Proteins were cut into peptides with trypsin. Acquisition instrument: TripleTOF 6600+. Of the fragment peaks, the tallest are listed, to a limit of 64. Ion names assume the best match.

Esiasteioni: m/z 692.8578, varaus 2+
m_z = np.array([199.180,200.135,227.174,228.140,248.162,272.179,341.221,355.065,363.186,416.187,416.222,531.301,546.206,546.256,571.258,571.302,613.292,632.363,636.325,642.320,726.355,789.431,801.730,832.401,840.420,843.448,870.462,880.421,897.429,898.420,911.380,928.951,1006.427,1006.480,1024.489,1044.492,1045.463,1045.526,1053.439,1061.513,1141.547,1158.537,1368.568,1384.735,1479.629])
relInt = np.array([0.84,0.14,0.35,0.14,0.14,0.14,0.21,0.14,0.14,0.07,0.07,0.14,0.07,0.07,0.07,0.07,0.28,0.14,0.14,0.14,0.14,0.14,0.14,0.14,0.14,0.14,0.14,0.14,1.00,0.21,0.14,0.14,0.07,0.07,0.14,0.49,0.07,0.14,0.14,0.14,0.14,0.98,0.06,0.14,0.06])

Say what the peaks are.
248.162 = y2+ +TK, 363.186 = y3+ +D, 613.292 = y5+ +SY, 726.355 = y6+ +I, 840.420 = y7+ +N, 897.429 = y8+ +G, 1044.492 = y9+ +F, 1158.537 = y10+ +N, 636.325 = y11++ +L, 227.174 = b2+ +LL, 341.221 = b3+ +N, 880.421 = y8-NH3+, 571.258 = y10-NH3++, 642.320 = b6-NH3+, 199.180 = a2+

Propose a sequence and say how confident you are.
* LLNFGNISYDTK | high

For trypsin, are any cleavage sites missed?
No.

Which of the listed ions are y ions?
y2, y3, y5, y6, y7, y8, y9, y10 and y11.